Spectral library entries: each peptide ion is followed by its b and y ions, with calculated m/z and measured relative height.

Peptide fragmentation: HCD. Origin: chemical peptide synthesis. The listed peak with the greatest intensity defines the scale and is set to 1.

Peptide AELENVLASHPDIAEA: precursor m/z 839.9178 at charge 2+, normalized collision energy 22
201.087   0.920 b2
219.098   0.220 y2
290.135   0.230 y3
314.171   0.270 b3
403.219   0.040 y4
443.214   0.250 b4
557.257   0.160 b5
615.298   0.300 y6
638.812   0.060 b12 2+
656.325   0.800 b6
683.336   0.030 y13 2+
695.354   0.250 b13 2+
730.873   0.320 b14 2+
739.878   0.190 y14 2+
769.409   0.300 b7
795.394   0.720 b15 2+
804.399   0.020 y15 2+
839.389   0.510 y8
910.427   0.770 y9
927.478   0.070 b9
1023.511   1.000 y10
1064.537   0.120 b10
1122.579   0.160 y11
1236.622   0.240 y12
1276.617   0.050 b12
1365.664   0.120 y13
1389.701   0.180 b13
1460.738   0.210 b14
1478.749   0.040 y14

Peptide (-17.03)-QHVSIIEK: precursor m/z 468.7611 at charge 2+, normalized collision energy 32
147.113   0.250 y1
249.098   1.000 b2
276.155   0.210 y2
348.167   0.270 b3
389.239   0.180 y3
413.245   0.020 y7 2+
435.199   0.230 b4
502.324   0.040 y4
548.283   0.110 b5
589.356   0.370 y5
661.367   0.050 b6
688.424   0.240 y6
790.409   0.020 b7

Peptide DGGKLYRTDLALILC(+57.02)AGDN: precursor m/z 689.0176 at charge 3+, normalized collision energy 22
133.061   0.390 y1
230.077   0.040 b3
248.088   0.160 y2
305.109   0.200 y3
376.146   0.250 y4
536.177   0.230 y5
560.293   0.020 b10 2+
595.812   0.130 b11 2+
634.320   0.010 b6
649.261   0.240 y6
652.354   0.560 b12 2+
708.896   1.000 b13 2+
762.345   0.070 y7
765.438   0.670 b14 2+
845.453   0.510 b15 2+
875.429   0.020 y8
880.972   0.360 b16 2+
909.483   0.190 b17 2+
966.996   0.600 b18 2+

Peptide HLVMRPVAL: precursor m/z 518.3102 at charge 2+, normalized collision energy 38
132.102   0.050 y1
203.139   0.030 y2
251.150   0.430 b2
319.184   0.020 b5 2+
350.219   0.050 b3
367.710   0.020 b6 2+
399.260   0.110 y4
417.244   0.020 b7 2+
452.763   0.020 b8 2+
481.259   0.020 b4
555.361   0.060 y5
637.360   0.020 b5
686.402   0.200 y6
785.470   1.000 y7
898.554   0.680 y8

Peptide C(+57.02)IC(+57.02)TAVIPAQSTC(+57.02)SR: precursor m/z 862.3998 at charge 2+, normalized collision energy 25
274.122   0.080 b2
434.153   0.070 b3
535.200   0.050 b4
606.237   0.110 b5
610.261   0.030 y5
705.306   0.270 b6
725.842   0.030 y13 2+
809.357   0.010 y7
818.390   0.160 b7
906.410   1.000 y8
1019.494   0.330 y9
1118.562   0.240 y10
1189.599   0.090 y11
1290.647   0.080 y12
1450.678   0.080 y13

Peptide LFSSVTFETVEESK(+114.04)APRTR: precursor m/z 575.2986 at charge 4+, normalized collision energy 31
175.119   0.100 y1
261.160   0.180 b2
348.192   0.030 b3
421.751   0.030 y6 2+
465.267   0.260 y7 2+
529.320   0.020 y4
529.789   0.430 y8 2+
534.292   0.030 b5
594.310   1.000 y9 2+
635.340   0.060 b6
643.844   0.500 y10 2+
694.368   0.770 y11 2+
758.889   0.520 y12 2+
832.424   0.510 y13 2+
882.947   0.700 y14 2+
932.482   0.080 y15 2+
975.998   0.070 y16 2+
1019.514   0.050 y17 2+

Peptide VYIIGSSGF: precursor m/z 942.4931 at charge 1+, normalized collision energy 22
223.108   0.010 y2
263.139   0.190 b2
310.140   0.040 y3
376.223   0.790 b3
397.172   0.040 y4
454.193   0.260 y5
489.307   0.400 b4
546.329   0.310 b5
567.277   1.000 y6
633.361   0.280 b6
680.361   0.330 y7
720.393   0.220 b7
777.414   0.190 b8
843.425   0.020 y8

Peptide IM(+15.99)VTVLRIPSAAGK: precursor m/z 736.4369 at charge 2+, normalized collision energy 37
147.113   0.560 y1
204.134   0.860 y2
261.127   0.900 b2
275.171   0.390 y3
322.192   0.070 y7 2+
346.208   0.150 y4
360.195   0.140 b3
415.252   0.040 b7 2+
461.243   0.040 b4
530.293   0.480 y6
556.843   0.090 y11 2+
606.377   0.130 y12 2+
643.377   0.100 y7
679.895   0.070 y13 2+
799.478   0.190 y8
829.496   0.120 b7
912.562   0.500 y9
1112.679   1.000 y11
1211.747   0.810 y12
1268.740   0.050 b12

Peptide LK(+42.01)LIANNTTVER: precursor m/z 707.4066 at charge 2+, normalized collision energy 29
175.119   0.070 y1
284.197   0.910 b2
304.162   0.050 y2
397.281   0.500 b3
403.230   0.030 y3
504.278   0.040 y4
510.365   0.050 b4
581.402   0.010 b5
605.325   0.060 y5
650.865   0.030 y11 2+
719.368   0.070 y6
833.411   0.280 y7
904.448   0.750 y8
1017.532   0.660 y9
1130.616   1.000 y10

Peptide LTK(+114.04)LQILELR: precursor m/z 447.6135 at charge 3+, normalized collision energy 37
175.119   0.380 y1
215.139   0.200 b2
265.668   0.010 y4 2+
285.684   0.020 b4 2+
288.203   0.800 y2
349.713   0.010 b5 2+
417.246   0.670 y3
457.277   0.210 b3
530.330   1.000 y4
570.361   0.100 b4
643.414   0.450 y5
698.420   0.080 b5
771.472   0.140 y6
811.504   0.020 b6
884.556   0.130 y7